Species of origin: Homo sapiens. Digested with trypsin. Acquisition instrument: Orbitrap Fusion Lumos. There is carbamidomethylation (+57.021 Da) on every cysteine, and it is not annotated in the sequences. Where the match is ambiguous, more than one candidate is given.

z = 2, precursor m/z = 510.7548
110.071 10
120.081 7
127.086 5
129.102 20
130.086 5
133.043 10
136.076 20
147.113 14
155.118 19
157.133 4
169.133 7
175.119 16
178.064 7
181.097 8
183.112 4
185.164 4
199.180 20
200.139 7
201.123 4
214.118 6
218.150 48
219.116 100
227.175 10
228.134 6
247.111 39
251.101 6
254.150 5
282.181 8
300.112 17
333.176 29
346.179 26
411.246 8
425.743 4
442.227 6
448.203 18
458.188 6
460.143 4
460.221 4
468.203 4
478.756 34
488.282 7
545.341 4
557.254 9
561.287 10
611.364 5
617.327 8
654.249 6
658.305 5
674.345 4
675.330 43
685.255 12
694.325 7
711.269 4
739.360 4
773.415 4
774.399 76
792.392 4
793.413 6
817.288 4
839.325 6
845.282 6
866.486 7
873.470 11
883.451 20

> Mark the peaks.
219.116 is a2 | 774.399 is y7 | 218.150 is y2 | 675.330 is y6 | 247.111 is b2 | 478.756 is precursor-CH4SO^2 | 333.176 is y3 | 346.179 is b3 | 129.102 is y1-H2O | 448.203 is y4 | 147.113 is y1 | 873.470 is y8 | 561.287 is y5 | 282.181 is b3-CH4SO | 200.139 is y2-H2O | 458.188 is internal NIDN[Deamidated] | 214.118 is internal VN | 228.134 is internal NI | 442.227 is internal VNID | 130.086 is y1-NH3 | 658.305 is y6-NH3 | 183.112 is b2-CH4SO | 739.360 is b7-CH4SO | 201.123 is y2-NH3 | 460.221 is b4

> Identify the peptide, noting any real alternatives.
M[Oxidation]VVNIDN[Deamidated]AK (confidence 99%)

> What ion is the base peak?
Peak at m/z 219.116, assigned a2: the first 2 residues (MV), charge 1+, minus CO.

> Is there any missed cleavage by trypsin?
Missed cleavages: none.

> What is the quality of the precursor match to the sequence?
Against the calculated m/z of 510.7552, the error is -0.7 ppm.